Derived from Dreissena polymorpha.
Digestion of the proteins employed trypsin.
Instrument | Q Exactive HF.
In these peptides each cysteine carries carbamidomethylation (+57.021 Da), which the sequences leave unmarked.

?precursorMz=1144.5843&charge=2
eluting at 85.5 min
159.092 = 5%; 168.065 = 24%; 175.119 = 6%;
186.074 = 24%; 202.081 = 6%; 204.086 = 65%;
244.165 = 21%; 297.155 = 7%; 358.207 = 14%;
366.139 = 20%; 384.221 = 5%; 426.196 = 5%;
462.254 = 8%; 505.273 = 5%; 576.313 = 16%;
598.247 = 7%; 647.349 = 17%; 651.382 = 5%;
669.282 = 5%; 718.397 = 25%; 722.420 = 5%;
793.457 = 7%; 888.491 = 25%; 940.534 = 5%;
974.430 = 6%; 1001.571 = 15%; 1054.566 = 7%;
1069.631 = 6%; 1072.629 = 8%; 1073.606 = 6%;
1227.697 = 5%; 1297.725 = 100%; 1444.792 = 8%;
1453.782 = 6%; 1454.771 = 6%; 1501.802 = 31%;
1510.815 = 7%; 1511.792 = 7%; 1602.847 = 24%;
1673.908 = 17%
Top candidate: GDANSGLATGFPQALGLAAAFNPK - 99%
Explained intensity: 60% | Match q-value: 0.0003 | Protein: Fibronectin type III-like domain-containing protein (DPMN_050007, A0A9D4HLU8) | Protein's organism: Dreissena polymorpha | Precursor neutral mass: 2287.154 Da | Residues the ladder does not order: G1-L7, P12-Q13, G16-L17, P23-K24
Peaks accounted for: 244.17 [y2], 358.21 [y3], 505.27 [y4], 576.31 [y5], 647.35 [y6], 718.40 [y7], 888.49 [y9], 1001.57 [y10], 1072.63 [y11], 1297.73 [y13], 1444.79 [y14], 1501.80 [y15], 1602.85 [y16], 1673.91 [y17], 598.25 [b7-NH3], 669.28 [b8-NH3], 974.43 [b11-NH3], 202.08 [internal NS], 297.16 [internal PQA]